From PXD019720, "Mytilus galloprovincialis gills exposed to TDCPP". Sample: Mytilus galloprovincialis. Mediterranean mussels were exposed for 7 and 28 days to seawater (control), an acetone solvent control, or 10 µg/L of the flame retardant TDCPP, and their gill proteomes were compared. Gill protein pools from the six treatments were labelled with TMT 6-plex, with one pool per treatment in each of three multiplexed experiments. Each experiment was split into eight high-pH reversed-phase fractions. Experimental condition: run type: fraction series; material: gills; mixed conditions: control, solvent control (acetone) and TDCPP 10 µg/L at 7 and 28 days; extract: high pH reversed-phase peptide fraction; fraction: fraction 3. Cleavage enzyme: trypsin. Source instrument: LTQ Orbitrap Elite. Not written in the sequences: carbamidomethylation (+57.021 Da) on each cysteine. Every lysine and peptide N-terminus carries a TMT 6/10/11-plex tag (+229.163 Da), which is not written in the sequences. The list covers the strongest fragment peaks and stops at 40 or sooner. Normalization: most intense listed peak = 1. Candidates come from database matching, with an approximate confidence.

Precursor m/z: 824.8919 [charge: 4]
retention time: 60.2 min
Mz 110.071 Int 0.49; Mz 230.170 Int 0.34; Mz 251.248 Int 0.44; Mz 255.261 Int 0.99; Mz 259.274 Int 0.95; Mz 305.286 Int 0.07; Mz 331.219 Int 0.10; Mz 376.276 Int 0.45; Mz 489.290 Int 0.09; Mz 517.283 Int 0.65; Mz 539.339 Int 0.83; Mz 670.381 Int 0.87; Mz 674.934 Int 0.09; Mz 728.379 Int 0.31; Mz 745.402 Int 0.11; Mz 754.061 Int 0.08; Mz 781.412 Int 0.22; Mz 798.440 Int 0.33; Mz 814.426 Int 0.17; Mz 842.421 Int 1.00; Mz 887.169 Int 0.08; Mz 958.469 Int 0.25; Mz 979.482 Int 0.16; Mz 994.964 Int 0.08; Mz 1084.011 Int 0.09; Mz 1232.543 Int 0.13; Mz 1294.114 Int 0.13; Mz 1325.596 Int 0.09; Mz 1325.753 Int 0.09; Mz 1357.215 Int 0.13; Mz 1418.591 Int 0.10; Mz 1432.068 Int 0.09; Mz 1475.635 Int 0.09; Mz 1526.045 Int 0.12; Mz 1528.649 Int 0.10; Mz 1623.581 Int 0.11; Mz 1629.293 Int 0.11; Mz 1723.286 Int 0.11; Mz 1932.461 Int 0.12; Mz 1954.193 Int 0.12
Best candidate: TGEPNNHQNDKGQGENCCQMYK (confidence 99%)
Chemical formula: C126[13C]12H217N38[15N]3O46S3 | Precursor mass error: +0.2 ppm | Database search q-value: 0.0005 | Source protein: C-type lectin domain-containing protein (MGAL_10B066371, A0A8B6DQ42) | Location: 131-152 | Organism: Mytilus galloprovincialis
Assignments: 842.42 = b6+; 670.38 = y3+; 539.34 = y2+; 517.28 = b3+; 110.07 = immonium H; 376.28 = y1+; 230.17 = whole tag; 798.44 = y4+; 728.38 = b5+; 958.47 = y5+; 781.41 = y4-NH3+; 814.43 = a6+; 979.48 = b7+; 1232.54 = y7+; 1528.65 = y10-H2O+; 331.22 = b1+; 489.29 = a3+